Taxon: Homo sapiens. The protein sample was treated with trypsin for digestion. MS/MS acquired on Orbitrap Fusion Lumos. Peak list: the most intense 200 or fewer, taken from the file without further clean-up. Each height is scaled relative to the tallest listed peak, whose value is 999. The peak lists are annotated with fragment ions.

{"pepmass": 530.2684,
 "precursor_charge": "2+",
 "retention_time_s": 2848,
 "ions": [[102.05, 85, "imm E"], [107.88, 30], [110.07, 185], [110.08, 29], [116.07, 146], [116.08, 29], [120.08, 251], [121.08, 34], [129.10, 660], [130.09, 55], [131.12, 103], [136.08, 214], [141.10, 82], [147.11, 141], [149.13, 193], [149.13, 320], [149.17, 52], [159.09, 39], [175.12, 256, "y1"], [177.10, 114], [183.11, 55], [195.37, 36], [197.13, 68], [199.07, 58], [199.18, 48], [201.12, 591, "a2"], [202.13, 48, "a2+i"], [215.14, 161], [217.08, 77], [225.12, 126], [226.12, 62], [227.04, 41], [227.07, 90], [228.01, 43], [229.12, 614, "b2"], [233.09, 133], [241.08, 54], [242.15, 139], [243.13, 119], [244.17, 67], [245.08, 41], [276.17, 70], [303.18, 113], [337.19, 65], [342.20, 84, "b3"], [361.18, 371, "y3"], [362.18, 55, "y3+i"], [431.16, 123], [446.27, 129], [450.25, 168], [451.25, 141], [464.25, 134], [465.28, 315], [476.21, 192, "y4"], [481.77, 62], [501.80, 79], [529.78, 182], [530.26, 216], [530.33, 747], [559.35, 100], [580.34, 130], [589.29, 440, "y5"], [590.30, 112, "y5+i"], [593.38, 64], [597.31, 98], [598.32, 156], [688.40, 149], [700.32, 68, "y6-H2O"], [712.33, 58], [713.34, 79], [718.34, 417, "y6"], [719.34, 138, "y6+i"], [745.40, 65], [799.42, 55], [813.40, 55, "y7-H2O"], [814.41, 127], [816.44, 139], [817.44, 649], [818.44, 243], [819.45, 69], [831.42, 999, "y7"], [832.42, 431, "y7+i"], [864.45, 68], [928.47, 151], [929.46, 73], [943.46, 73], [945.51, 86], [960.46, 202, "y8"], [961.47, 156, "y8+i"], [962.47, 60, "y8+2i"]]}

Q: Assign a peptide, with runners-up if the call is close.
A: VELELDGER
Confidence in the match: near certain, 99%

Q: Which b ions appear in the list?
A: b2 and b3.

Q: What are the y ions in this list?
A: y1, y3, y4, y5, y6, y7 and y8.